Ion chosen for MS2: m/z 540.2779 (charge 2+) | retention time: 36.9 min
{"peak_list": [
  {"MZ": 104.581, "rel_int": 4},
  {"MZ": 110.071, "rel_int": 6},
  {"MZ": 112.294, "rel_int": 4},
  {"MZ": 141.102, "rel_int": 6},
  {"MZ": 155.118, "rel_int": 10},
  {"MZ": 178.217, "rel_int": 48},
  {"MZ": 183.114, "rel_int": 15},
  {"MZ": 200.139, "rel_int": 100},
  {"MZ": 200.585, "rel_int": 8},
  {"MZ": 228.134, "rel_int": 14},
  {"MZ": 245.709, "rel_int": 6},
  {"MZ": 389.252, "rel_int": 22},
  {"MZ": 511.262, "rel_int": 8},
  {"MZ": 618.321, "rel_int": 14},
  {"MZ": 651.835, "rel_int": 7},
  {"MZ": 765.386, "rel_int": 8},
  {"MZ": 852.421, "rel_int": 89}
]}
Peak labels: 200.139 a2, 852.421 y6, 389.252 y2, 228.134 b2, 618.321 y4, 765.386 y5
Best candidate: NISFNDK[GG]K - leaning, 80%; alternatively NISFNDKK[GG] - doubtful, 20%
Measured neutral mass: 1078.541 Da

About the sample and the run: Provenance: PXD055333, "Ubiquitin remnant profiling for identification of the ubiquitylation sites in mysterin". Species: Homo sapiens. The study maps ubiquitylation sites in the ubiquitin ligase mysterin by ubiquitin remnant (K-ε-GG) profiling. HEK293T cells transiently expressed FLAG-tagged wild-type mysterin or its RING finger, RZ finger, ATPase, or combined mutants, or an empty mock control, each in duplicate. Recorded for this sample: strain: HEK293T; material: cells; genotype: mysterin RING finger and RZ finger mutant (H4014N/H4509A) overexpression; extract: K-ε-GG ubiquitin remnant peptide enrichment. Digestion: trypsin. Data were collected with HCD fragmentation on Orbitrap Fusion Lumos.